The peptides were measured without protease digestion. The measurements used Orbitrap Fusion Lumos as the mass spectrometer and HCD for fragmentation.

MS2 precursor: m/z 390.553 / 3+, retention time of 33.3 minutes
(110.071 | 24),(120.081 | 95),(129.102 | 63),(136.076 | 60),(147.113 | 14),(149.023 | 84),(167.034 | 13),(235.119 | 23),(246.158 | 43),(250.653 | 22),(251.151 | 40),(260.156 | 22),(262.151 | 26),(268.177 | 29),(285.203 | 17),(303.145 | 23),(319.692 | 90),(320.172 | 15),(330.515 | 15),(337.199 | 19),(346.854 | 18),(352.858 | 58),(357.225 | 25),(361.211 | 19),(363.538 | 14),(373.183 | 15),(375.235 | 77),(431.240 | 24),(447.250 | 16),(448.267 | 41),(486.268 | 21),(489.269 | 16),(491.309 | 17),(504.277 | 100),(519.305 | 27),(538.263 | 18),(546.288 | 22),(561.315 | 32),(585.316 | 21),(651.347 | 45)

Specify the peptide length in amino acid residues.
9 residues in total.

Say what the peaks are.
{"y4": 504.28, "imm. F": 120.08, "y3": 375.24, "imm. Y": 136.08, "y5": 651.35, "b3": 448.27, "b4-18(2+)": 251.15, "b4": 519.31, "y3-18": 357.23, "b3-17": 431.24, "b2-17": 303.15, "b4(2+)": 260.16, "y4-18": 486.27, "int. RK": 285.20, "a4": 491.31, "b2": 320.17, "int. ESR": 373.18}

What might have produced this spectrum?
YRKAFESRL, 99%